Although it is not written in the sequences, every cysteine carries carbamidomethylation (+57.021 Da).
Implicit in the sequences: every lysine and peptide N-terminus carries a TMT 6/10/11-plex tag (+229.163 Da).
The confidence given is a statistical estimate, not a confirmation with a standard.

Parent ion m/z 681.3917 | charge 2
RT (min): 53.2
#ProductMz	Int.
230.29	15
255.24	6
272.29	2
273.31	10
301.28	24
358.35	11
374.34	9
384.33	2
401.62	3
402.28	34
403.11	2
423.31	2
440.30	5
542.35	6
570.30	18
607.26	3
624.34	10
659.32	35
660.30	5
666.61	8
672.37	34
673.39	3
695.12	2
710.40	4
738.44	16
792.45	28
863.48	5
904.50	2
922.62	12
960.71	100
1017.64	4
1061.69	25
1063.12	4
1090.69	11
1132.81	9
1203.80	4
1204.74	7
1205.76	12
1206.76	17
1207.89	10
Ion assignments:
y2	272.29
y4	440.30
y6	624.34
y8	792.45
y9	863.48
y10	960.71
y11	1061.69
b1	301.28
b2	402.28
b4	570.30
b6	738.44
b8	922.62
b10	1090.69
y2-NH3	255.24
y6-NH3	607.26
b2-H2O	384.33
b8-H2O	904.50
a1	273.31
a2	374.34
a4	542.35
a6	710.40
parent-H2O 2+	672.37
b2 isotope	403.11
Call: ATPAPAPSPAPR
Confidence: confident, 99%
Also possible: none close
Mods: only the fixed ones
Calculated mass: 1360.7666 Da
Backbone bonds with an ion: 7 of 11
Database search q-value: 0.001
Measured neutral mass: 1360.769 Da
Residues whose order the peaks leave open: P5-A6, P7-S8, P9-A10, P11-R12

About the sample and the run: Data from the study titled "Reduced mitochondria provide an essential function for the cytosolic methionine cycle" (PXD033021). Organism of origin: Paratrimastix pyriformis. Proteolytic enzyme: trypsin. Data were collected with CID fragmentation on Orbitrap Fusion. Fragment masses are of low resolution, good to about 0.5 m/z.